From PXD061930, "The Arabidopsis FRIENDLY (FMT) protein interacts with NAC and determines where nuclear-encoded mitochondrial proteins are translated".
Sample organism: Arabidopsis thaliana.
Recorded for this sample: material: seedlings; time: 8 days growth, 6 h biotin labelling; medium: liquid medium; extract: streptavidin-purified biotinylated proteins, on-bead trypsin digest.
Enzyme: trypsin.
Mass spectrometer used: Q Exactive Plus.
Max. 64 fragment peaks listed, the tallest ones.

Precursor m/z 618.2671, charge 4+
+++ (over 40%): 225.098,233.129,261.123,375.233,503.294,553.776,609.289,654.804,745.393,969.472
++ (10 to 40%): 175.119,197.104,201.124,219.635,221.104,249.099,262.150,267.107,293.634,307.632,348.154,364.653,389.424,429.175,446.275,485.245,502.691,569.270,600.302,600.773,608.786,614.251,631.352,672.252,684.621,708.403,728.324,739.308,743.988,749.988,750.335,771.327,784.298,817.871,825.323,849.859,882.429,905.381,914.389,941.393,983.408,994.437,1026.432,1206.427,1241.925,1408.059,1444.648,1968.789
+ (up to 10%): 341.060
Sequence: ASPYSHENEM(ox)SDHSHNQQISR
Certainty: 0.50
Other possibilities: ASPYSHENEM(ox)SDHSHNQQLSR, probability 0.50
Observed mass: 2469.039 Da
Peaks accounted for under the best match:
* 553.78 = y9++
* 745.39 = y6
* 969.47 = y8
* 654.80 = y11++
* 503.29 = y4
* 375.23 = y3
* 771.33 = y19+++
* 175.12 = y1
* 1026.43 = y17++
* 914.39 = y15++
* 631.35 = y5
* 262.15 = y2
* 994.44 = y17-CH4SO++
* 849.86 = y14++
* 905.38 = y15-H2O++
* 728.32 = y12++
* 485.25 = y8++
* 614.25 = int(PYSHE)
* 348.15 = int(SPY)
* 684.62 = y17+++